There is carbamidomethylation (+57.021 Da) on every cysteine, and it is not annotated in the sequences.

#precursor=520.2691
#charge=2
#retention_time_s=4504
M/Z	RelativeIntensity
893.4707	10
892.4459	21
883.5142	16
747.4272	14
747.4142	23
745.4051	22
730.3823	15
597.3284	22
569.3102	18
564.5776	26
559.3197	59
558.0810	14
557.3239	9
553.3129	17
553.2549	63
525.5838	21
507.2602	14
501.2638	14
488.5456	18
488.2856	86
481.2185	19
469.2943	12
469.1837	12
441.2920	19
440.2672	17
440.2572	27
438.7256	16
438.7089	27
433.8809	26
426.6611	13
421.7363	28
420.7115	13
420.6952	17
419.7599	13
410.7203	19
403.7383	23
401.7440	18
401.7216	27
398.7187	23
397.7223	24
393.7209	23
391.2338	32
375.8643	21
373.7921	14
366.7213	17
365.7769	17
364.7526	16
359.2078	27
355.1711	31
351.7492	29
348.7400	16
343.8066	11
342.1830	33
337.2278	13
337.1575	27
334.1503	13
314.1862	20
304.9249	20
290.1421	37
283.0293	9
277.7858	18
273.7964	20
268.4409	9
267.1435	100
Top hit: FFWAPIMK (moderate, 65%)
Neutral mass: 1038.524 Da
Peaks accounted for: a2 at 267.1435, y3 at 391.2338, b3 at 481.2185, y4 at 488.2856, y5 at 559.3197, y6 at 745.4051

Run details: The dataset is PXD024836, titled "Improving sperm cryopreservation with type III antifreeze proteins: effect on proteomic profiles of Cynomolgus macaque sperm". The digest was prepared with trypsin. Instrument = timsTOF Pro.